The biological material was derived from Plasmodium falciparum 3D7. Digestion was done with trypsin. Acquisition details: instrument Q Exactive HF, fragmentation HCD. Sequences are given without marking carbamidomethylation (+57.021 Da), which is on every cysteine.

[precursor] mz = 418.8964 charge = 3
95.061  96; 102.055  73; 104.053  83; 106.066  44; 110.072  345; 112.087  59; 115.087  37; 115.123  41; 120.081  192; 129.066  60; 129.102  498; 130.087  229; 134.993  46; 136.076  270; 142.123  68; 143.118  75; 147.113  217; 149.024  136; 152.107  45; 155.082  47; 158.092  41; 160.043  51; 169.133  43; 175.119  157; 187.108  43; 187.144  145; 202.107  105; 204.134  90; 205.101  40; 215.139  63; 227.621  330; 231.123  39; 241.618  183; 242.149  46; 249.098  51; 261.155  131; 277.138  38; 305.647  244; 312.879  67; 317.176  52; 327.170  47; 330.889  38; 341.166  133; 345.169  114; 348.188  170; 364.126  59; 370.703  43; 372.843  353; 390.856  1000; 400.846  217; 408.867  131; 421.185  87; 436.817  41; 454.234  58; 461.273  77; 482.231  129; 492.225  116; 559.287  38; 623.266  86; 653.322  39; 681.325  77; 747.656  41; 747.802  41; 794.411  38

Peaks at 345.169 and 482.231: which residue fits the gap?
Peak-to-peak difference 137.062; matches histidine (H), residue mass 137.059.

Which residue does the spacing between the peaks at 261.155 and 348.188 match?
Gap: 87.033 | Match: serine (S) | Residue mass: 87.032

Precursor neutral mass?
1253.667 Da, the result of (m/z minus 1.00728) times 3.

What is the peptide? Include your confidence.
1. RMGHAGALISGGK: 99%

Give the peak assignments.
147.113: y1; 204.134: y2; 261.155: y3; 348.188: y4; 461.273: y5; 345.169: b3; 482.231: b4; 241.618: b4^2; 277.138: b5^2; 305.647: b6^2; 681.325: b7; 341.166: b7^2; 794.411: b8; 129.102: y1-H2O; 130.087: y1-NH3; 187.108: y2-NH3; 317.176: a3; 454.234: a4; 242.149: internal GAL; 104.053: immonium M; 110.072: immonium H; 112.087: immonium R-NH3

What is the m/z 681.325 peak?
m/z 681.325 is assigned as b7, that is, the first 7 residues (RMGHAGA), charge 1+.

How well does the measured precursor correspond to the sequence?
m/z calculated: 418.8960. Resulting error: +0.9 ppm.

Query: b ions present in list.
b3, b4, b5, b6, b7 and b8.